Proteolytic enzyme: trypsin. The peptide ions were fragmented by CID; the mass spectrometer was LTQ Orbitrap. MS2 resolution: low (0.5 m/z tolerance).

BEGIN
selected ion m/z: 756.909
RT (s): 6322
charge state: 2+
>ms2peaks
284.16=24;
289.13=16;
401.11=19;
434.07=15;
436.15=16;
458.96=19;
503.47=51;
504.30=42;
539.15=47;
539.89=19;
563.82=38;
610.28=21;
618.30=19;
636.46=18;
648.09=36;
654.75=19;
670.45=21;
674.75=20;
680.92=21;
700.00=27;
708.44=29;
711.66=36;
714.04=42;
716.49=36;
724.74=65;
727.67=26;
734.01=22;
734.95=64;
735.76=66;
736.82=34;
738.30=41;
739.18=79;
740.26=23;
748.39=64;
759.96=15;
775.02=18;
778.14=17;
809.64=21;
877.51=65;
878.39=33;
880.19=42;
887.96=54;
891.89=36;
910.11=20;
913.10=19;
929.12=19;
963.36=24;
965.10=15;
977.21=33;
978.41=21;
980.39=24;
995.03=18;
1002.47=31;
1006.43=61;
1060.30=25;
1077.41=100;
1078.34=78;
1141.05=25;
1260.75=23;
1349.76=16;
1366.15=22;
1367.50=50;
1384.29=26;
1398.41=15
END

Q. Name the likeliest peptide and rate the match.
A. PPVNQELVEAFAAK 0.99

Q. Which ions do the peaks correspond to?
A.
289.13	y3+
436.15	y4+
636.46	y6+
977.21	y9+
610.28	y11++
708.44	y13++
778.14	b7+
877.51	b8+
1006.43	b9+
1077.41	b10+
618.30	y6-H2O+
1060.30	b10-NH3+
878.39	b8+ isotope
1078.34	b10+ isotope